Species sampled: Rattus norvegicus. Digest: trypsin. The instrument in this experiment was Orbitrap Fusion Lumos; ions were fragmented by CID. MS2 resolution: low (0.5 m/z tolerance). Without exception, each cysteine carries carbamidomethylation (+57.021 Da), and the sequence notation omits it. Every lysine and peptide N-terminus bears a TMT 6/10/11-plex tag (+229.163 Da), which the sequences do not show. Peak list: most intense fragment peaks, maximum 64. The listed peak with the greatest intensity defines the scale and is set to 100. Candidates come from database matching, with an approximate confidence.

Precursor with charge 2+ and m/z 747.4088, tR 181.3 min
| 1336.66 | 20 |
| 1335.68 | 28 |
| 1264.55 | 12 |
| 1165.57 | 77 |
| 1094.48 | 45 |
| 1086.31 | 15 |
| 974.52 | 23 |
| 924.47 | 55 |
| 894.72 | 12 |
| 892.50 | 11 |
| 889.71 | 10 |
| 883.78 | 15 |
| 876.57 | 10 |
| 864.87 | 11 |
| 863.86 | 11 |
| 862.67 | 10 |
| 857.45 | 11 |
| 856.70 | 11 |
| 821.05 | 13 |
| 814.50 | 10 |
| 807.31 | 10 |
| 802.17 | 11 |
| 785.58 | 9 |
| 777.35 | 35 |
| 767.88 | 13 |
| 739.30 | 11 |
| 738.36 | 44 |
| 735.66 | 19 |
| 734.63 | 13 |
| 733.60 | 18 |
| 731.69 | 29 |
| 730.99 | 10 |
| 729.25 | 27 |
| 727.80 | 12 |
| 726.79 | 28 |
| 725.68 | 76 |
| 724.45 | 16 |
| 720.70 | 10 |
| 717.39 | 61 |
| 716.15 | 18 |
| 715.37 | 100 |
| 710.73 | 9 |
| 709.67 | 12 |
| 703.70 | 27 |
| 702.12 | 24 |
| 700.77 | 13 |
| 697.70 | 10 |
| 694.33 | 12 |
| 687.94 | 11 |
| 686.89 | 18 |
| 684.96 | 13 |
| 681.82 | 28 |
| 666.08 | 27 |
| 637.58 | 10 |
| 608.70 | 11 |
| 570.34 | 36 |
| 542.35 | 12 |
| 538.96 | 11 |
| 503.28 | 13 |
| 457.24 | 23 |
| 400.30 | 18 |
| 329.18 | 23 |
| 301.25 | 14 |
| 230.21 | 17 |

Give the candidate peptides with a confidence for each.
{"VAGIFPCPTFR": "99%"}

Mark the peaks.
301.25 = a1; 329.18 = b1; 400.30 = b2; 457.24 = b3; 503.28 = y4-NH3; 542.35 = a4; 570.34 = b4; 717.39 = b5; 738.36 = p-H2O^2; 777.35 = y6; 814.50 = b6; 924.47 = y7; 974.52 = b7; 1094.48 = y9; 1165.57 = y10

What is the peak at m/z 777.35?
Assignment for m/z 777.35: y6, i.e. the last 6 residues (PCPTFR), charge 1+.

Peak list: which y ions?
y6, y7, y9 and y10.